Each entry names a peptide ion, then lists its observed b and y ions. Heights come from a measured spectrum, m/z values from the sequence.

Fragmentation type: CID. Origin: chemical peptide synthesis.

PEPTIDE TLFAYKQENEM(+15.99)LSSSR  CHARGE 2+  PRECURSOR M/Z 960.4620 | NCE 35
349.183|5.49 y3
362.207|10.83 b3
433.245|9.66 b4
436.215|16.13 y4
470.214|0.19 y8++
491.256|0.82 b8++
548.277|0.43 b9++
549.299|11.99 y5
596.308|12.92 b5
612.798|0.15 b10++
662.812|11.76 y11++
686.316|0.73 b11++
696.334|15.23 y6
724.403|6.51 b6
744.343|23.73 y12++
779.862|27.32 y13++
786.374|2.10 b13++
825.377|10.12 y7
852.461|26.73 b7
853.396|70.02 y14++
873.406|1.02 b15++
909.938|8.00 y15++
939.420|35.03 y8
981.504|16.11 b8
1068.463|42.60 y9
1095.547|8.78 b9
1196.521|100.00 y10
1224.589|10.64 b10
1324.616|52.15 y11
1371.625|3.43 b11
1484.709|7.62 b12
1487.679|22.61 y12
1558.717|8.38 y13
1571.741|5.22 b13
1658.773|1.33 b14
1705.785|3.56 y14
1745.805|2.57 b15

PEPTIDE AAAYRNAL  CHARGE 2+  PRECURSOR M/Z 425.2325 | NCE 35
132.102|7.34 y1
143.081|23.80 b2
203.139|2.73 y2
214.119|13.84 b3
237.145|0.07 y4++
267.145|0.14 b5++
317.182|2.91 y3
318.677|0.48 y5++
324.167|1.32 b6++
354.195|77.78 y6++
359.685|29.64 b7++
377.182|4.38 b4
389.714|13.55 y7++
473.283|18.76 y4
533.283|6.85 b5
636.346|45.36 y5
647.326|6.99 b6
707.383|100.00 y6
718.363|35.47 b7
778.421|2.91 y7

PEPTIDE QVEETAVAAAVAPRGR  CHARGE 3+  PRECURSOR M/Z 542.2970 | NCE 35
175.119|1.68 y1
194.624|0.07 y3++
228.134|4.78 b2
243.151|2.24 y4++
278.669|4.54 y5++
328.204|3.75 y6++
357.177|4.07 b3
363.722|9.12 y7++
388.242|2.11 y3
399.241|20.96 y8++
434.759|47.61 y9++
484.293|67.77 y10++
485.294|17.85 y4
486.219|9.30 b4
519.812|86.91 y11++
556.331|2.78 y5
570.336|64.94 y12++
587.267|2.63 b5
634.857|58.25 y13++
655.400|5.76 y6
658.304|1.74 b6
697.375|5.23 b14++
699.378|100.00 y14++
725.886|5.76 b15++
726.437|3.61 y7
748.913|9.17 y15++
757.373|3.46 b7
797.474|0.52 y8
828.410|2.24 b8
868.511|0.62 y9
899.447|0.74 b9
970.484|0.99 b10
1038.617|0.10 y11

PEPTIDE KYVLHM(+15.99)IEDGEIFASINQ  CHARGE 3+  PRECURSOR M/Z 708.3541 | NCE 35
252.663|0.04 b4++
261.119|11.83 y2
292.166|0.09 b2
321.192|0.11 b5++
374.203|1.44 y3
391.234|0.34 b3
451.252|0.91 b7++
461.235|4.31 y4
504.318|0.81 b4
532.273|3.19 y5
573.287|3.07 b9++
601.797|1.33 b10++
641.377|4.52 b5
666.319|11.25 b11++
679.341|8.76 y6
722.861|22.27 b12++
788.412|0.68 b6
792.425|2.19 y7
796.395|21.39 b13++
810.372|1.56 y14++
831.913|43.70 b14++
866.914|29.96 y15++
875.429|46.24 b15++
901.496|0.99 b7
916.448|1.65 y16++
921.468|0.27 y8
931.971|70.95 b16++
978.489|1.37 y9
988.993|100.00 b17++
997.980|2.87 y17++
1030.539|0.30 b8
1093.516|0.24 y10
1145.566|0.37 b9
1202.587|0.05 b10
1222.559|0.18 y11
1331.630|0.34 b11
1335.643|0.03 y12
1444.714|0.19 b12
1591.782|0.07 b13
1662.820|0.04 b14

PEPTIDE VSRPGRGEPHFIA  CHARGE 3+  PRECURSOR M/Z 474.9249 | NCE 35
172.108|0.64 b3++
187.108|5.33 b2
203.139|6.65 y2
244.137|0.99 y4++
249.145|1.16 b5++
327.196|4.44 b6++
343.209|13.08 b3
350.207|2.93 y3
357.184|1.92 y6++
385.695|2.32 y7++
420.228|28.12 b8++
440.262|6.93 b4
463.746|17.96 y8++
468.754|4.60 b9++
487.266|1.18 y4
492.257|1.19 y9++
497.283|1.45 b5
537.284|99.41 b10++
540.783|1.36 y10++
584.319|6.95 y5
610.818|100.00 b11++
653.384|1.99 b6
662.349|3.36 y12++
710.406|0.76 b7
713.362|0.99 y6
770.383|0.63 y7
839.448|0.34 b8
936.501|0.06 b9

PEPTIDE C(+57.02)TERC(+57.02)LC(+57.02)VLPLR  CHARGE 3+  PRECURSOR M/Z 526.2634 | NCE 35
175.119|3.80 y1
193.132|1.58 y3++
249.674|4.55 y4++
262.086|3.91 b2
274.118|1.84 b4++
288.203|3.70 y2
299.208|3.18 y5++
354.134|3.69 b5++
379.223|29.17 y6++
385.256|57.37 y3
391.128|4.69 b3
410.676|16.24 b6++
435.765|21.85 y7++
490.691|43.07 b7++
498.340|100.00 y4
515.780|3.27 y8++
540.225|35.84 b8++
547.229|4.45 b4
593.831|5.33 y9++
596.767|12.07 b9++
597.408|54.44 y5
645.294|3.82 b10++
658.352|34.64 y10++
701.836|4.63 b11++
707.260|8.46 b5
708.876|5.81 y11++
757.439|19.87 y6
820.344|11.75 b6
870.523|0.82 y7
980.375|2.70 b7
1030.554|0.36 y8
1079.443|4.63 b8
1192.527|0.48 b9

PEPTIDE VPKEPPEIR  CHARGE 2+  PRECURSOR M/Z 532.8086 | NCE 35
175.119|2.02 y1
197.128|3.66 b2
227.637|1.26 b4++
257.653|0.31 y4++
276.163|0.19 b5++
288.203|27.37 y2
306.179|5.05 y5++
325.223|9.73 b3
370.701|0.24 y6++
389.211|0.57 b7++
417.246|1.80 y3
434.748|52.25 y7++
445.753|0.40 b8++
454.266|33.35 b4
483.274|80.57 y8++
514.298|6.58 y4
551.319|0.87 b5
611.351|100.00 y5
648.372|0.56 b6
740.394|29.86 y6
777.414|18.49 b7
868.489|15.55 y7
890.498|1.26 b8
965.541|1.25 y8

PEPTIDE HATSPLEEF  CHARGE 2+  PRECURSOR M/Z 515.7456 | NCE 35
166.086|31.15 y1
199.095|0.08 b4++
209.103|0.58 b2
247.622|2.08 b5++
295.129|26.49 y2
304.164|2.41 b6++
310.151|1.10 b3
368.685|25.37 b7++
397.183|10.21 b4
424.171|21.55 y3
433.206|90.48 b8++
494.236|10.14 b5
537.255|0.40 y4
607.320|24.56 b6
634.308|7.98 y5
721.340|0.75 y6
736.362|77.34 b7
822.388|0.77 y7
865.405|100.00 b8
893.425|0.05 y8

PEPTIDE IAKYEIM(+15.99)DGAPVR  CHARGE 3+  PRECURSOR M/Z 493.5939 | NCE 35
157.115|5.47 b3++
175.119|3.15 y1
185.128|11.65 b2
186.124|6.18 y3++
221.642|0.51 y4++
250.153|0.12 y5++
274.187|5.69 y2
303.168|3.92 b5++
307.666|1.51 y6++
313.223|13.82 b3
359.710|5.07 b6++
371.240|55.08 y3
381.184|41.41 y7++
433.228|17.65 b7++
437.726|9.78 y8++
442.277|13.37 y4
476.287|4.21 b4
499.299|15.92 y5
502.247|0.67 y9++
519.252|8.40 b9++
554.771|18.73 b10++
583.779|11.35 y10++
603.297|3.04 b11++
605.329|9.53 b5
614.326|51.66 y6
647.827|75.15 y11++
683.345|100.00 y12++
718.413|24.93 b6
761.361|5.34 y7
865.449|2.62 b7
874.445|0.72 y8
980.476|2.53 b8
1003.488|0.18 y9
1037.497|0.88 b9
1108.534|1.83 b10
1166.551|0.60 y10